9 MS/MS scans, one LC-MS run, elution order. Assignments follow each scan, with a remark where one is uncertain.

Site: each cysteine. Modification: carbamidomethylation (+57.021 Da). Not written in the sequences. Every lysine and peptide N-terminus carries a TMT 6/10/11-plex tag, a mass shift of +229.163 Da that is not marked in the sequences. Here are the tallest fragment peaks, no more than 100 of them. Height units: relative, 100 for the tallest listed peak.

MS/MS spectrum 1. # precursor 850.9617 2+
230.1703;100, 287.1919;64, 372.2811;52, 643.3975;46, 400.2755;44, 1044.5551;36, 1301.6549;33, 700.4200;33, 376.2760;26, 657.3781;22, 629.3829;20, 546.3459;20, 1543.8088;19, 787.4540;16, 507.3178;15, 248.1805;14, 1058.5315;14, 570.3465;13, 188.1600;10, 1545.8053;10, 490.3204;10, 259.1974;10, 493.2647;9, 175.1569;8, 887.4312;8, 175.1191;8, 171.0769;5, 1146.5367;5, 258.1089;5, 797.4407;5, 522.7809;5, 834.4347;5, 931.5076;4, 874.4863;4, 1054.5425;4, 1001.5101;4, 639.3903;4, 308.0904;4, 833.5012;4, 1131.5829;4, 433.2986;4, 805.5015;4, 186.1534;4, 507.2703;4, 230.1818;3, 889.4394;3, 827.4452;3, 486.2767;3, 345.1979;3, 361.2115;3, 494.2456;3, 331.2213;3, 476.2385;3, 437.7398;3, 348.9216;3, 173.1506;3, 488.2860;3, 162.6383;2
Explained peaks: [(171.0769, "int(P[Oxidation]G)"), (230.1703, "tag ion"), (258.1089, "int(P[Oxidation]GS)"), (259.1974, "a1+"), (287.1919, "b1+"), (372.2811, "a2+"), (376.2760, "y1+"), (400.2755, "b2+"), (433.2986, "y2+"), (522.7809, "y9++"), (546.3459, "y3+"), (570.3465, "b4+"), (629.3829, "a5+"), (643.3975, "y4+"), (657.3781, "b5+"), (700.4200, "y5+"), (787.4540, "y6+"), (827.4452, "b7+"), (874.4863, "y7+"), (931.5076, "y8+"), (1001.5101, "b9+"), (1044.5551, "y9+"), (1058.5315, "b10+"), (1131.5829, "y10+"), (1301.6549, "y12+")]
Candidates:
1) GLP[Oxidation]GSP[Oxidation]GSSGPP[Oxidation]GK [75%]
2) anything else [25%]

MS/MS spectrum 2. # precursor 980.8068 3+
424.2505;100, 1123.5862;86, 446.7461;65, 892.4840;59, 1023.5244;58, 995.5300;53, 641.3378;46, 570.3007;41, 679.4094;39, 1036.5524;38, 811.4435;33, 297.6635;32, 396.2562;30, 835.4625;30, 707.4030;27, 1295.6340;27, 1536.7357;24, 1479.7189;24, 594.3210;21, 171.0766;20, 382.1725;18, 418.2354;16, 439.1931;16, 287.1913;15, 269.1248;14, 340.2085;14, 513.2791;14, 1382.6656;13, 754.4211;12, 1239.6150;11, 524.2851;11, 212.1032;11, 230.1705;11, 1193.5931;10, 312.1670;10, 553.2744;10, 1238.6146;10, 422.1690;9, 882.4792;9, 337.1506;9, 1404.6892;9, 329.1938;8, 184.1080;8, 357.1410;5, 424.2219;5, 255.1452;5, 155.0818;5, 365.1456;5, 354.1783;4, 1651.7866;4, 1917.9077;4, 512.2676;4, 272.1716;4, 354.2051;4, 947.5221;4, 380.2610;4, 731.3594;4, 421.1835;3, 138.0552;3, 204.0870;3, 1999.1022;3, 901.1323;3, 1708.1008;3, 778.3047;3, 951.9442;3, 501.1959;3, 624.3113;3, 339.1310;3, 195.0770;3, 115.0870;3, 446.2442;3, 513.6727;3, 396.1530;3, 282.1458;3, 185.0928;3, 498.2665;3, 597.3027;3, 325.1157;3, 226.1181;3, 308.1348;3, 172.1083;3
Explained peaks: [(155.0818, "int(GP)"), (171.0766, "int(P[Oxidation]G)"), (184.1080, "int(PN-CO)"), (185.0928, "int(PS)"), (212.1032, "int(PN)"), (226.1181, "int(GPA)"), (230.1705, "tag ion"), (255.1452, "y2-NH3+"), (269.1248, "int(GPN)"), (272.1716, "y2+"), (287.1913, "b1+"), (297.6635, "b4++"), (308.1348, "int(HP[Oxidation]G)"), (312.1670, "y3-NH3+"), (329.1938, "y3+"), (354.2051, "b5++"), (357.1410, "int(PSGD)"), (382.1725, "int(P[Oxidation]GPN)"), (396.2562, "a2+"), (418.2354, "b6++"), (424.2505, "b2+"), (439.1931, "int(P[Oxidation]GPNG)"), (446.7461, "b7++"), (501.1959, "int(PSGDSG)"), (512.2676, "b8++"), (513.2791, "y5+"), (553.2744, "y6-NH3+"), (570.3007, "y6+"), (594.3210, "b4+"), (597.3027, "b10++"), (624.3113, "y7-NH3+"), (641.3378, "y7+"), (679.4094, "a5+"), (707.4030, "b5+"), (731.3594, "b13++"), (754.4211, "y8+"), (811.4435, "y9+"), (835.4625, "b6+"), (882.4792, "y10+"), (892.4840, "b7+"), (995.5300, "a8+"), (1023.5244, "b8+"), (1036.5524, "y12+"), (1123.5862, "y13+"), (1193.5931, "b10+"), (1238.6146, "y14+"), (1239.6150, "y14+ 13C"), (1295.6340, "y15+"), (1382.6656, "y16+"), (1404.6892, "b12+"), (1479.7189, "y17+"), (1536.7357, "y18+"), (1917.9077, "y22+")]
Candidates:
1) GHP[Oxidation]GLQGMP[Oxidation]GPNGPSGDSGPAGIAGPSGPR [75%]
2) anything else [25%]

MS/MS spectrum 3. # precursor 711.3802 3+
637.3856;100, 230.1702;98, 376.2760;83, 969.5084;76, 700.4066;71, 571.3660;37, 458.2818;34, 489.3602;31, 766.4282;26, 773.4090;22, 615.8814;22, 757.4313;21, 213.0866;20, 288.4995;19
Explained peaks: [(213.0866, "int(PD)"), (230.1702, "tag ion"), (376.2760, "y1+"), (458.2818, "b2+"), (571.3660, "b3+"), (637.3856, "y4+"), (700.4066, "b4+"), (757.4313, "b5+"), (766.4282, "y5+"), (969.5084, "b7+")]
Candidates:
1) VELEGPDIEGPEGGFK as its M+1 isotope [98%]
Modifications: only the fixed ones | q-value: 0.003

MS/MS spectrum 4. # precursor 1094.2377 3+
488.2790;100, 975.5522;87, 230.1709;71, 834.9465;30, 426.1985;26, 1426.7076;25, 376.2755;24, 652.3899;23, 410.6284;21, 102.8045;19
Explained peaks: [(230.1709, "tag ion"), (376.2755, "y1+"), (426.1985, "int(PQQ[Deamidated]A)"), (488.2790, "b5++"), (652.3899, "y3+"), (834.9465, "b11++"), (975.5522, "b5+"), (1426.7076, "y10+")]
Candidates:
1) GTKDDPIEPQQ[Deamidated]AIPDAQSFEFEK as its M+2 isotope [30%]
2) GTKDDPIEPQ[Deamidated]QAIPDAQSFEFEK as its M+2 isotope [25%]
3) anything else [45%]

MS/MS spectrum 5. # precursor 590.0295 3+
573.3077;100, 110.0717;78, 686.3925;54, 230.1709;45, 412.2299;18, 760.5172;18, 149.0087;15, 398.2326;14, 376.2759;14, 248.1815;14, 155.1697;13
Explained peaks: [(110.0717, "H immonium"), (230.1709, "tag ion"), (376.2759, "y1+"), (412.2299, "b5++"), (573.3077, "b3+"), (686.3925, "b4+"), (760.5172, "y5+")]
Candidates:
1) VEDIHAITGLLK as its M+1 isotope [90%]
Modifications: only the fixed ones | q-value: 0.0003

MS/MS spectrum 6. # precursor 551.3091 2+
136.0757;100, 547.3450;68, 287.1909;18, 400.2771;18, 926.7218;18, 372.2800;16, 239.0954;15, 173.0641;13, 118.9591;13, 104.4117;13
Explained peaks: [(136.0757, "Y immonium"), (287.1909, "b1+"), (372.2800, "a2+"), (400.2771, "b2+"), (547.3450, "b3+")]
Candidates:
1) GIFPIYY [80%]
2) anything else [20%]

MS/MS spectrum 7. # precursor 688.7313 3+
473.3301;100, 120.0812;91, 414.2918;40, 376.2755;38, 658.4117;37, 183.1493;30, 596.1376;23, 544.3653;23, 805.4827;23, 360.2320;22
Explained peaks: [(120.0812, "F immonium"), (376.2755, "y1+"), (414.2918, "b2+"), (473.3301, "y2+"), (544.3653, "y3+"), (658.4117, "b4+"), (805.4827, "b5+")]
Candidates:
1) ALPFFAFSEPIAAPK [90%]
Modifications: only the fixed ones | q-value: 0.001 | Cleavage: one end was not made by the enzyme

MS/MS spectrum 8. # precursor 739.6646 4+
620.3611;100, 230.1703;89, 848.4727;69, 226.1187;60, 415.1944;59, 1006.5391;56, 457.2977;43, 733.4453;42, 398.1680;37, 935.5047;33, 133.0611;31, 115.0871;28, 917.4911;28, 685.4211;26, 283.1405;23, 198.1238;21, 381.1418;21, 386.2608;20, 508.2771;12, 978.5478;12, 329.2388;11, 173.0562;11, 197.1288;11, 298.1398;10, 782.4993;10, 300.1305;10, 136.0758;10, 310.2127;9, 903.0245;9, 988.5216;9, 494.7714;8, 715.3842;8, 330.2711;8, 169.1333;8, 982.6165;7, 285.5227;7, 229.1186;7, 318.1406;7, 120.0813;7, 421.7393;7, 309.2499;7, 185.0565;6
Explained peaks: [(133.0611, "y1+"), (136.0758, "Y immonium"), (169.1333, "int(PV-CO)"), (173.0562, "y2-NH3+"), (197.1288, "int(PV)"), (198.1238, "int(PQ-CO)"), (226.1187, "int(PQ)"), (229.1186, "int(LD)"), (230.1703, "tag ion"), (283.1405, "int(PQG)"), (300.1305, "y3-H2O+"), (310.2127, "int(PVL)"), (318.1406, "y3+"), (329.2388, "b1+"), (386.2608, "b2+"), (398.1680, "y4-NH3+"), (415.1944, "y4+"), (457.2977, "b3+"), (620.3611, "b4+"), (685.4211, "int(NNVK)"), (733.4453, "b5+"), (848.4727, "b6+"), (917.4911, "b7-H2O+"), (935.5047, "b7+"), (978.5478, "a8+"), (1006.5391, "b8+")]
Candidates:
1) VGAYLDSAINNVKPVLDTVLPQGN [90%]
Modifications: only the fixed ones | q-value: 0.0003 | Cleavage: one end was not made by the enzyme

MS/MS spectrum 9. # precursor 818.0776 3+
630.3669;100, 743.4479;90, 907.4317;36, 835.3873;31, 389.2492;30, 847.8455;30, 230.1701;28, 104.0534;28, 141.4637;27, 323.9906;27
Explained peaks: [(104.0534, "M immonium"), (230.1701, "tag ion"), (389.2492, "y3+"), (630.3669, "b4+"), (743.4479, "b5+"), (835.3873, "y7+")]
Candidates:
1) LASEILMQNWEAAMEDLTR as its M+2 isotope [60%]
2) anything else [40%]

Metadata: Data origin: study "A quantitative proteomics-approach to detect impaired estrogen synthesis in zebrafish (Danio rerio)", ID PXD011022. Material from Danio rerio was analysed. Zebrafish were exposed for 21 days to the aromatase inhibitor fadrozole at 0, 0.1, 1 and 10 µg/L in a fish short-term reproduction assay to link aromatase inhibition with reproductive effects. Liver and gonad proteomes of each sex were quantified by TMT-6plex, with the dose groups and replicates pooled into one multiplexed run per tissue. Experimental condition: material: testis; time: 21 days exposure. Peptides were generated by digestion with trypsin. What were the spectra measured on? Q Exactive.